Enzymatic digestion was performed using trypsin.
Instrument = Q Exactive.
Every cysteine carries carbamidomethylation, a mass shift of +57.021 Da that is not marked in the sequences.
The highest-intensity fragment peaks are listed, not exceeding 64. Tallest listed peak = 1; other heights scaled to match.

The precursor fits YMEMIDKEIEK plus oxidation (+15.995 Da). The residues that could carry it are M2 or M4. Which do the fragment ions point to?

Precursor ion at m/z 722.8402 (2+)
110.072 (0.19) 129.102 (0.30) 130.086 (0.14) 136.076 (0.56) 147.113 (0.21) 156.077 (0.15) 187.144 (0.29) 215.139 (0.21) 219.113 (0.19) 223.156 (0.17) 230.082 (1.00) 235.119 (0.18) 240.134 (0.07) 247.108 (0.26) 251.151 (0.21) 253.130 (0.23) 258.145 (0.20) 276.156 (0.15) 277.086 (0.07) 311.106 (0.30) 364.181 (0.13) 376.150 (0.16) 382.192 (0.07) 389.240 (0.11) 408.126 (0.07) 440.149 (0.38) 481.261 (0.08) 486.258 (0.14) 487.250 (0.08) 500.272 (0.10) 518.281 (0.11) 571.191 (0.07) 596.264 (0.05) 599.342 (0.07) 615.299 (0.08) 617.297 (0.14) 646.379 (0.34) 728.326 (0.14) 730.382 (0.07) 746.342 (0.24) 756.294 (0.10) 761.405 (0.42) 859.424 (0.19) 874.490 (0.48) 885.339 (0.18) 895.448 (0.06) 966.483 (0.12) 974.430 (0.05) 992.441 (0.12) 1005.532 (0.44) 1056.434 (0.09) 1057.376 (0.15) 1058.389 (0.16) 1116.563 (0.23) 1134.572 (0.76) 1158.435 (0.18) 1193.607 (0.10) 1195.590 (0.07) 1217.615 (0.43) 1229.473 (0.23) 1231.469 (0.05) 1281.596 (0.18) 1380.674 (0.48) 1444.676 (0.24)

The position is M2, as in YM(ox)EMIDKEIEK. There is a fit between b3 at 440.149, y8 at 1005.532 and y9 at 1134.572 and M2, and none between b3 at 440.149, y8 at 1005.532 and y9 at 1134.572 and M4.

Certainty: confident, 99%
Marked peaks: 1134.572 = y9, 136.076 = imm Y, 874.490 = y7, 1005.532 = y8, 1217.615 = y10-CH4SO, 761.405 = y6, 440.149 = b3, 646.379 = y5, 129.102 = y1-H2O, 311.106 = b2, 247.108 = b2-CH4SO, 1444.676 = precursor, 1116.563 = y9-H2O, 147.113 = y1, 258.145 = y2-H2O, 376.150 = b3-CH4SO, 276.156 = y2, 130.086 = y1-NH3, 486.258 = int IDKE, 992.441 = b8-CH4SO, 389.240 = y3, 518.281 = y4, 500.272 = y4-H2O, 1056.434 = b8, 571.191 = b4, 408.126 = int M(ox)EM
Likely also present: TLATGDECCNFR (2+, m/z 722.30): 215.139 = b2, 596.264 = y4, 756.294 = y5, 885.339 = y6, 1158.435 = y9, 1229.473 = y10